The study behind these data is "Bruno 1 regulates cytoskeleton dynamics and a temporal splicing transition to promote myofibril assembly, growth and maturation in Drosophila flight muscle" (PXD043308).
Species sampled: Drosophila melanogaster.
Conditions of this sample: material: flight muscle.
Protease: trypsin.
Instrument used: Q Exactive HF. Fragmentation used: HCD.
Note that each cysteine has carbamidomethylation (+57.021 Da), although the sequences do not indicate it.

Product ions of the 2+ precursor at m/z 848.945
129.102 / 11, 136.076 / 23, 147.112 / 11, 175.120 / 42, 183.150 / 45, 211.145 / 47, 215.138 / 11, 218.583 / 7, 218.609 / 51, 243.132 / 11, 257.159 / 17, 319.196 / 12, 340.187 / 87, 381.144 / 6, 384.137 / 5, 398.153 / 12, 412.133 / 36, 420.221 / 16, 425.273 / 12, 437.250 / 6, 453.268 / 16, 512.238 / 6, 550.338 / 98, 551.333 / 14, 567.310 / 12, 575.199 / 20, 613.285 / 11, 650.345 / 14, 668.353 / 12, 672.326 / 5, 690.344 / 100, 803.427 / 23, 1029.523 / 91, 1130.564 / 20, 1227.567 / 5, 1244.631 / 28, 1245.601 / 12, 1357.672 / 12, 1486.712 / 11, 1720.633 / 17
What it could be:
1) PLEINTPELPGNSSTK, very strong
Formula: C73H121N19O27
Bonds covered: 8 of 15
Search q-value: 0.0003
Protein's organism: Drosophila melanogaster
Measured neutral mass: 1695.875 Da
Residues the ladder does not order: P1-L2, P7-E8, P10-T15
Peak identities: 690.344: y7, 1029.523: y10, 340.187: b3, 211.145: b2, 183.150: a2, 1244.631: y12, 803.427: y8, 1130.564: y11, 453.268: b4, 650.345: b6-H2O, 668.353: b6, 567.310: b5, 1357.672: y13, 425.273: a4, 243.132: int LE, 1486.712: y14, 147.112: y1, 129.102: y1-H2O, 215.138: int LE-CO, 1227.567: y12-NH3, 672.326: y7-H2O